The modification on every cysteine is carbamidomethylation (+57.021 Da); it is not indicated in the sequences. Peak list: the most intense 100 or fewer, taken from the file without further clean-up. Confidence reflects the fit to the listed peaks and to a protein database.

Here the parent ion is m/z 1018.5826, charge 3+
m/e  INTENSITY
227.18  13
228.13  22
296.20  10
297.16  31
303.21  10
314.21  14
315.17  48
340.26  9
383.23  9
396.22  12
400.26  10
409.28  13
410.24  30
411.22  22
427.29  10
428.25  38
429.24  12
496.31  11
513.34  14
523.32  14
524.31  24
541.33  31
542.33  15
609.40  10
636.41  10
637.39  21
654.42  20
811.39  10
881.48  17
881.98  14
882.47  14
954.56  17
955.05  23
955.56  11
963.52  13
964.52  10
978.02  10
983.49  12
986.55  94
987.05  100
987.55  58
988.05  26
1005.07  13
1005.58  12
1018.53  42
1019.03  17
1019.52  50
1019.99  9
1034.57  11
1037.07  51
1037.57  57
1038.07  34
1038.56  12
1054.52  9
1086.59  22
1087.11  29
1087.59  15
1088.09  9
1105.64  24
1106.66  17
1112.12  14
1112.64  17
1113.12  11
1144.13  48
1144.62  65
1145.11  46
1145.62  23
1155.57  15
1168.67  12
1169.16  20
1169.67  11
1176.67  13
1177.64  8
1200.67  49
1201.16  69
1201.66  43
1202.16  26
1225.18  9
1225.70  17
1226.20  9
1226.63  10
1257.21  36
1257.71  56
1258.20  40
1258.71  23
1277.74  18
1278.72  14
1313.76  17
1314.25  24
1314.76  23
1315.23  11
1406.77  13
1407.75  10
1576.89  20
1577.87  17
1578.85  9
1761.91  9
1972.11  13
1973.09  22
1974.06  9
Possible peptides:
* LNSLLLLDVTPLGQGLETAGGIM[Oxidation]TTLIKR | 98%
Molecular formula: C135H237N35O42S
Theoretical neutral mass: 3052.7206 Da
Error: +1.8 ppm
Intensity explained: 67%
Backbone bonds with an ion: 16 of 28
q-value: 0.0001
Residues the ladder does not order: L1-N2, P11-L12, G13-Q14, G15-L16, G20-I27, K28-R29
Peak identities: 227.18 = internal LL; 228.13 = b2; 296.20 = internal SLL-H2O; 297.16 = b3-H2O; 303.21 = y2; 314.21 = internal SLL; 315.17 = b3; 340.26 = internal LLL; 396.22 = internal PLGQ; 400.26 = a4; 410.24 = b4-H2O; 411.22 = b4-NH3; 427.29 = internal SLLL; 428.25 = b4; 513.34 = a5; 523.32 = b5-H2O; 524.31 = b5-NH3; 541.33 = b5; 542.33 = b5 iso1; 636.41 = b6-H2O; 637.39 = b6-NH3; 654.42 = b6; 881.48 = y17^2; 881.98 = y17^2 iso1; 978.02 = y19-NH3^2; 986.55 = y19^2; 987.05 = y19^2 iso1; 987.55 = y19^2 iso2; 988.05 = y19^2 iso3; 1005.07 = y20-CH4SO^2; 1037.07 = y20^2; 1037.57 = y20^2 iso1; 1038.07 = y20^2 iso2; 1086.59 = y21^2; 1105.64 = y10; 1106.66 = y10 iso1; 1112.12 = y22-CH4SO^2; 1144.13 = y22^2; 1176.67 = y11; 1200.67 = y23^2; 1201.16 = y23^2 iso1; 1201.66 = y23^2 iso2; 1202.16 = y23^2 iso3; 1257.21 = y24^2; 1257.71 = y24^2 iso1; 1258.20 = y24^2 iso2; 1258.71 = y24^2 iso3; 1277.74 = y12; 1313.76 = y25^2; 1314.25 = y25^2 iso1; 1314.76 = y25^2 iso2; 1406.77 = y13; 1576.89 = y15; 1972.11 = y19

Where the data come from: Sample origin: Ectocarpus siliculosus. Recorded for this sample: strain: Ec32; material: histones from isolated nuclei; extract: acid-extracted histones, SDS-PAGE gel band, protease digest. Digestion of the proteins employed trypsin. Run on Q Exactive HF-X, fragmented with HCD.